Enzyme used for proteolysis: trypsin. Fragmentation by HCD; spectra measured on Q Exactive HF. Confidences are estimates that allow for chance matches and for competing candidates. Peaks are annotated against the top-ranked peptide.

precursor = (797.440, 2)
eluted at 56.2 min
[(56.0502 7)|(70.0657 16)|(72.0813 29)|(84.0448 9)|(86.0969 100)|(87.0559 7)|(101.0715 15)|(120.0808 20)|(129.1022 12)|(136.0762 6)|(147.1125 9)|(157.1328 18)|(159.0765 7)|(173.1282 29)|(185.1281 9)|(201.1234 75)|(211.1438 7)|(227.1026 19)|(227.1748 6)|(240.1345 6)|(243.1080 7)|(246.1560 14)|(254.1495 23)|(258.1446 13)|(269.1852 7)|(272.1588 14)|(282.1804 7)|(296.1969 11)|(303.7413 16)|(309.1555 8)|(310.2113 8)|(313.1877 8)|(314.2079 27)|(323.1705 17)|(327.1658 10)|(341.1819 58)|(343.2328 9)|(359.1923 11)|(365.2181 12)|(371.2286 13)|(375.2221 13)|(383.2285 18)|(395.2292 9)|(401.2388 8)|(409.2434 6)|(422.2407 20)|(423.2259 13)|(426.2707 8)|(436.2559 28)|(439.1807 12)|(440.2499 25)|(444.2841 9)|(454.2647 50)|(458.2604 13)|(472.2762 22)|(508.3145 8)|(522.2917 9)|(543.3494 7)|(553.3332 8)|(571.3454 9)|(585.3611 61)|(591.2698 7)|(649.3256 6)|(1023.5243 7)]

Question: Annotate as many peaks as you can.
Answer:
immonium P	70.0657
immonium V	72.0813
immonium E-H2O	84.0448
immonium L/I	86.0969
y1-H2O	129.1022
y1	147.1125
internal SA	159.0765
a2	173.1282
b2	201.1234
internal PI	211.1438
internal PE	227.1026
internal LL	227.1748
internal LSA-H2O	254.1495
y2-H2O	258.1446
internal LSA	272.1588
b3-H2O	296.1969
internal PIV	310.2113
b3	314.2079
internal LSAV	371.2286
y3	375.2221
b4-H2O	383.2285
b4	401.2388
internal VPEP	423.2259
internal PEPD	439.1807
a5	444.2841
b5-H2O	454.2647
b5	472.2762
internal PDPIV	522.2917
a6	543.3494
b6-H2O	553.3332
b6	571.3454
y5	585.3611

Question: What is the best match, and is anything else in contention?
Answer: SLLSAVPEPDPIVEK
How sure: confident

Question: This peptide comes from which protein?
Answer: ATPase component (AppF) (FTRO_0080140, A0A3F3H2E9), residues 253 to 267.

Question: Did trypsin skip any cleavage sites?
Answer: No.

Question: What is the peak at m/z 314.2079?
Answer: That's b3 at m/z 314.2079, in other words the first 3 residues (SLL), charge 1+.

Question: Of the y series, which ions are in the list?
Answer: y1, y3 and y5.